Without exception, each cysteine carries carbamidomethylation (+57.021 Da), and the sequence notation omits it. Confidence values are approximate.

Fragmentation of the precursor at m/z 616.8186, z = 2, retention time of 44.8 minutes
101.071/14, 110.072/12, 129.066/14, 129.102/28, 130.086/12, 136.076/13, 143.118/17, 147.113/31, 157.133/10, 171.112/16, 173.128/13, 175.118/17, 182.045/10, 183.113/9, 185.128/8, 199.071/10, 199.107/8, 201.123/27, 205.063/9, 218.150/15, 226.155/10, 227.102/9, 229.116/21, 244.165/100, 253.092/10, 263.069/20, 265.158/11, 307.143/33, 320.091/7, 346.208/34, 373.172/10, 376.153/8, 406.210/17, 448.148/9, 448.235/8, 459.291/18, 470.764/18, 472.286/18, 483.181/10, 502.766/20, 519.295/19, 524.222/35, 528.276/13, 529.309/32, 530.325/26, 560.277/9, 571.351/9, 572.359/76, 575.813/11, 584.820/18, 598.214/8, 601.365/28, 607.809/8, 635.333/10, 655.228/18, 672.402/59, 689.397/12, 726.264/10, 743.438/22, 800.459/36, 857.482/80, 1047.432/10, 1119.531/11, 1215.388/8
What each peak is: {"y1": 147.113, "y2": 218.150, "y4": 346.208, "y5": 459.291, "y6": 530.325, "y7": 601.365, "y8": 672.402, "y9": 743.438, "y10": 800.459, "y11": 857.482, "y12++": 502.766, "y13++": 560.277, "b2": 229.116, "b3": 376.153, "y1-H2O": 129.102, "y1-NH3": 130.086, "y12-CH4SO++": 470.764, "y13-CH4SO++": 528.276, "a2": 201.123, "p-CH4SO++": 584.820, "p-H2O++": 607.809, "int. DM[Oxidation]G": 320.091}
Peptide call: IDM[Oxidation]GGAAAAIGAAK [0.99]
Modified residues: oxidation on M3
Monoisotopic mass: 1231.6231 Da
Precursor error: -0.3 ppm
Intensity explained: 43%
Bond coverage: 12 of 13
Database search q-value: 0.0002
Order not shown by the fragments: G11-A12

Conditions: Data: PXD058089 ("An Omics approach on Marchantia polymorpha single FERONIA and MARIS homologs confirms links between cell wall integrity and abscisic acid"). Origin (species): Marchantia polymorpha. Recorded for this sample: run type: fraction series; material: thallus with rhizoids; pooled conditions: Tak-1, Tak-2, Mpfer-1, Mpmri-1; extract: strong cation exchange fractionation; fraction: SCX fraction 5. The digestion used trypsin. Which instrument and fragmentation? Q Exactive Plus and HCD.